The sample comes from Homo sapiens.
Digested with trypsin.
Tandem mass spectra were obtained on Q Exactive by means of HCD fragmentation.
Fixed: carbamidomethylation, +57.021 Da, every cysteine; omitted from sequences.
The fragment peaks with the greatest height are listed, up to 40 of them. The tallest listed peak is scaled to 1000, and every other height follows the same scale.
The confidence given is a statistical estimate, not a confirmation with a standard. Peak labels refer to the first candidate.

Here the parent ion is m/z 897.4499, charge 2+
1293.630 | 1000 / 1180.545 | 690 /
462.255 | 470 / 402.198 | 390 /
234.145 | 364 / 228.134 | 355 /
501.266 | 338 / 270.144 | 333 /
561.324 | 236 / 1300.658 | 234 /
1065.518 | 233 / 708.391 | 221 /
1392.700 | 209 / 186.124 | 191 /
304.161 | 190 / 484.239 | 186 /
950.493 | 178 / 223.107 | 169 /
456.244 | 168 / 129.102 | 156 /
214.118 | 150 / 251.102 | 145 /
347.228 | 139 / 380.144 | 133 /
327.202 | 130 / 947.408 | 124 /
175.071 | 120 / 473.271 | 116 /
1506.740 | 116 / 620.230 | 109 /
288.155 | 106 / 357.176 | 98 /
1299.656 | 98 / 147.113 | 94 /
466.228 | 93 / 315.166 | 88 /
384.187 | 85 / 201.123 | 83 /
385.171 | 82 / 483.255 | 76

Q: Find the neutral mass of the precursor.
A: A neutral mass of 1792.885 Da follows from (m/z − 1.00728) × 2.

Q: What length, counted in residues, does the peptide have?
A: 16 residues.

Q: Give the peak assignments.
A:
m/z 147.113: y1
m/z 234.145: y2
m/z 347.228: y3
m/z 462.255: y4
m/z 561.324: y5
m/z 708.391: y6
m/z 950.493: y8
m/z 1065.518: y9
m/z 1180.545: y10
m/z 1293.630: y11
m/z 1392.700: y12
m/z 1506.740: y13
m/z 175.071: b2
m/z 288.155: b3
m/z 402.198: b4
m/z 501.266: b5
m/z 129.102: y1-H2O
m/z 270.144: b3-H2O
m/z 384.187: b4-H2O
m/z 385.171: b4-NH3
m/z 483.255: b5-H2O
m/z 484.239: b5-NH3
m/z 473.271: a5
m/z 186.124: internal-NV-CO
m/z 201.123: internal-SL
m/z 214.118: internal-NV
m/z 228.134: internal-LN
m/z 315.166: internal-SLN
m/z 327.202: internal-LNV

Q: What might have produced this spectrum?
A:
1. SSLNVLDDNQFVDISK | 0.99

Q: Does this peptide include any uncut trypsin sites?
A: No, none.

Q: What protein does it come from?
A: Catenin alpha-3 (CTNNA3, Q9UI47), residues 596 to 611.